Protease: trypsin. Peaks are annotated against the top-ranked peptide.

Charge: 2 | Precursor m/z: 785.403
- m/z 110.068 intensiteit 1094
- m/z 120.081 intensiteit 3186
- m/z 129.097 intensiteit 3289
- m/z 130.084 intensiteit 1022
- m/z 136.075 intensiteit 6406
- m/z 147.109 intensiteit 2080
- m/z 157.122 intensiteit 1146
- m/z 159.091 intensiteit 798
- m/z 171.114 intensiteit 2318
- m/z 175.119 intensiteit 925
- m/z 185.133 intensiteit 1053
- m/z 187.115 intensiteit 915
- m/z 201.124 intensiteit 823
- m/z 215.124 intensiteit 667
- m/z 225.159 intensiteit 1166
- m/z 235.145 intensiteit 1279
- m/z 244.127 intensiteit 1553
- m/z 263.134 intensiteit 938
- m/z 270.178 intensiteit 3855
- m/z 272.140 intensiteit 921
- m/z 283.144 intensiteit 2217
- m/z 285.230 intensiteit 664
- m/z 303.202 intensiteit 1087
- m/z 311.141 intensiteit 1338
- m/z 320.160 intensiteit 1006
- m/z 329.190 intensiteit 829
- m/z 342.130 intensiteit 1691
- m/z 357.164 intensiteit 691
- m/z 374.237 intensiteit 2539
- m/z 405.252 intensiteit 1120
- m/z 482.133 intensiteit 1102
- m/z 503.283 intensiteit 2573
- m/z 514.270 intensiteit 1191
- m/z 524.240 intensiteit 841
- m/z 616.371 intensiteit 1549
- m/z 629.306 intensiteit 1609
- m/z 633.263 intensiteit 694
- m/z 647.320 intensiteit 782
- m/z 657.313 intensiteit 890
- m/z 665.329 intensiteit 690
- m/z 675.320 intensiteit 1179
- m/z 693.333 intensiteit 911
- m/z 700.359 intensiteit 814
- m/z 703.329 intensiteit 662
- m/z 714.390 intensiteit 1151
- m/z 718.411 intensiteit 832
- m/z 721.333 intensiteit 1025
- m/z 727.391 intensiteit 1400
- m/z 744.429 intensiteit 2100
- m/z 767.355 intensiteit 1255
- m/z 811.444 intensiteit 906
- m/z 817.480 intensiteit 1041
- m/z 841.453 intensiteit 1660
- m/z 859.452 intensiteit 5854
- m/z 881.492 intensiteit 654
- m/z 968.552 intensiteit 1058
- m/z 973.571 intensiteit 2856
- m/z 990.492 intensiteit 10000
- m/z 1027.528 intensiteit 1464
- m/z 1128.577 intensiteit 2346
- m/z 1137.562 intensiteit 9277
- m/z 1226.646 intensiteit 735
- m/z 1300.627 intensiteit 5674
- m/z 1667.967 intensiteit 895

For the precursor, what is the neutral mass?
M = (m/z − 1.00728) × 2 = 1568.791 Da.

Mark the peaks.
{"303.202": "y(3) +GVK", "374.237": "y(4) +A", "503.283": "y(5) +E", "616.371": "y(6) +I", "744.429": "y(7) +Q", "859.452": "y(8) +D", "990.492": "y(9) +M", "1137.562": "y(10) +F", "1300.627": "y(11) +Y", "700.359": "y(12)²⁺ +V", "171.114": "b(2) +LG", "270.178": "b(3) +V", "130.084": "y(1)-NH3", "727.391": "y(7)-NH3", "841.453": "y(8)-H2O", "693.333": "b(6)-H2O", "283.144": "internal YF-CO", "311.141": "internal YF", "320.160": "internal GVY", "120.081": "imm(F)", "136.075": "imm(Y)"}

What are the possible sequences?
LGVYFMDQIEAGVK (0.99)

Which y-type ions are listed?
y3, y4, y5, y6, y7, y8, y9, y10, y11 and y12.

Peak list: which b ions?
b2 and b3.